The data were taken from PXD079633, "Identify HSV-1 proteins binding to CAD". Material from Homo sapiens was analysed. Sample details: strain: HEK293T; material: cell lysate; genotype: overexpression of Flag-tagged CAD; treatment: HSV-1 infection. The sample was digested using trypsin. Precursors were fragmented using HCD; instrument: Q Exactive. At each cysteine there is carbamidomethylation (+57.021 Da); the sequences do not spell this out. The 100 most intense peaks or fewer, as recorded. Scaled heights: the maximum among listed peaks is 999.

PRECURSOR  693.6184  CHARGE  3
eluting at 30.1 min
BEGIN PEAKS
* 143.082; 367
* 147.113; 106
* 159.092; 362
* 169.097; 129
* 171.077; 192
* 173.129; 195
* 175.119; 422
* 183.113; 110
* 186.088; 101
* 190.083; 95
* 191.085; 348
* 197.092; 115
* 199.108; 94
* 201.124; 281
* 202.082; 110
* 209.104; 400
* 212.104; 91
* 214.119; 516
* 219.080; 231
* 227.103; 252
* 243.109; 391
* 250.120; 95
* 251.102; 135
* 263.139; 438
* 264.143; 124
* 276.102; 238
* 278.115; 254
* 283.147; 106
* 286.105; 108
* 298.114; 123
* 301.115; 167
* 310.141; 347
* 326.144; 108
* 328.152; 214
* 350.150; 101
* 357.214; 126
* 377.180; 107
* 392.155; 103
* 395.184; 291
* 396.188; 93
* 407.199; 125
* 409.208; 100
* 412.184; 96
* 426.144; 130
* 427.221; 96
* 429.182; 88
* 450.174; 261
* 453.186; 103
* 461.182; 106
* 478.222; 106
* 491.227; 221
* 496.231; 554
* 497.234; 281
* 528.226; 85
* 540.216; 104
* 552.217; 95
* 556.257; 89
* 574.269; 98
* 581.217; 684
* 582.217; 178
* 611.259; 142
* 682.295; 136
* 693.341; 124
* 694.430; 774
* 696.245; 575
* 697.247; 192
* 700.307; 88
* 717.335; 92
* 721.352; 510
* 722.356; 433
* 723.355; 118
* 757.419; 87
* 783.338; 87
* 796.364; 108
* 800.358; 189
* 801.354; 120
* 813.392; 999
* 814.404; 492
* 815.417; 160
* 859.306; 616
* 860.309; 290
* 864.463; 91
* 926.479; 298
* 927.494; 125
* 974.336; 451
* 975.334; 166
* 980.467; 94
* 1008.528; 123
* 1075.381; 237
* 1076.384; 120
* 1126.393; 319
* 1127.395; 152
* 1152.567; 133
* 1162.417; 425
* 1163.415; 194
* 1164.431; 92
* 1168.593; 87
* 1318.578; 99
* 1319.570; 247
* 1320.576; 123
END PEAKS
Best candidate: VNYNPETVSTDYDMCDR
Estimated confidence: 99%
Precursor error: -1.1 ppm
Share of listed intensity explained: 32%
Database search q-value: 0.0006
Protein match: Multifunctional protein CAD (CAD, P27708)
Organism: Homo sapiens
Order not fixed by the main ion series: V1-N2, P5-V8, C15-D16
What each peak is:
* 175.119 = y1
* 450.174 = y3
* 581.217 = y4
* 696.245 = y5
* 859.306 = y6
* 974.336 = y7
* 1075.381 = y8
* 1162.417 = y9
* 214.119 = b2
* 377.180 = b3
* 491.227 = b4
* 197.092 = b2-NH3
* 800.358 = b7-H2O
* 310.141 = internal PET-H2O
* 328.152 = internal PET
* 392.155 = internal NYN
* 427.221 = internal PETV
* 582.217 = y4 M+1
* 697.247 = y5 M+1
* 801.354 = b7-H2O M+1
* 860.309 = y6 M+1
* 975.334 = y7 M+1
* 1076.384 = y8 M+1
* 1163.415 = y9 M+1